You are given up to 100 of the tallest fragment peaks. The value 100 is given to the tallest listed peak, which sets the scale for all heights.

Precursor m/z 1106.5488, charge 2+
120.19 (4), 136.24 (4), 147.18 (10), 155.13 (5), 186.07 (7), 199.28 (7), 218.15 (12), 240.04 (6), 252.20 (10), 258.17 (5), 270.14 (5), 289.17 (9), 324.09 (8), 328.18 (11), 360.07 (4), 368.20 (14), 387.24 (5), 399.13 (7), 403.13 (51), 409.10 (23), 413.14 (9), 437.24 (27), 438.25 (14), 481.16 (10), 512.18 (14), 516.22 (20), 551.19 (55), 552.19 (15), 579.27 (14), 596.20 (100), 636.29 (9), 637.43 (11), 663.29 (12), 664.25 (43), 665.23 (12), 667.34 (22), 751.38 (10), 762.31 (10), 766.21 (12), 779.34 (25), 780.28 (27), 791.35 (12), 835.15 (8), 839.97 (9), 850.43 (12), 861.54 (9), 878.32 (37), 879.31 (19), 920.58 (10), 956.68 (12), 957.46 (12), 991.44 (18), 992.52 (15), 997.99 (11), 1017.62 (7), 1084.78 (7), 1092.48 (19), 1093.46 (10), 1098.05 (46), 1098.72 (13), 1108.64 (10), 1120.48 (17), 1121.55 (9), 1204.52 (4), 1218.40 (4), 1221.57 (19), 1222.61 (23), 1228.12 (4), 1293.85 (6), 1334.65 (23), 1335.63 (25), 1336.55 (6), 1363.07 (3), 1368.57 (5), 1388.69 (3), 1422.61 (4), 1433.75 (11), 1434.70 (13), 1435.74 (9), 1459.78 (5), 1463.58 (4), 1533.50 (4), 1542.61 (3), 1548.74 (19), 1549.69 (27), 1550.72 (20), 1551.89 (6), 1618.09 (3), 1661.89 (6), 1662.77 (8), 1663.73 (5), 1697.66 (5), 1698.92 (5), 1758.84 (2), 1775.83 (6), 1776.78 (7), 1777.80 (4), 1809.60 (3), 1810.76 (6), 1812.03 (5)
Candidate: LGEHNIDVLEGNEQFINAAK at M+1 [good]
Modifications: none; Calculated mass: 2210.0968 Da; Matched intensity: 41%; Cleavages seen: 15 of 19
Annotation: y1 at 147.18; y2 at 218.15; y3 at 289.17; y4 at 403.13; y5 at 516.22; y6 at 663.29; y7 at 791.35; y12++ at 667.34; y17++ at 956.68; b4 at 437.24; b5 at 551.19; b6 at 664.25; b7 at 779.34; b8 at 878.32; b9 at 991.44; b10 at 1120.48; b14 at 1548.74; b7-NH3 at 762.31; a4 at 409.10; a6 at 636.29; a7 at 751.38; a8 at 850.43; a10 at 1092.48; imm. F at 120.19; b5 13C at 552.19; b6 13C at 665.23; b8 13C at 879.31; b10 13C at 1121.55

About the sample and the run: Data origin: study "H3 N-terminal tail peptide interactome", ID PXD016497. Species: Xenopus laevis. The sample: material: egg extract; extract: biotinylated H3.3 N-terminal tail peptide pull-down, streptavidin beads. Digest: trypsin. Fragmentation by HCD; spectra measured on Orbitrap Fusion. Fragment masses are of low resolution, good to about 0.5 m/z.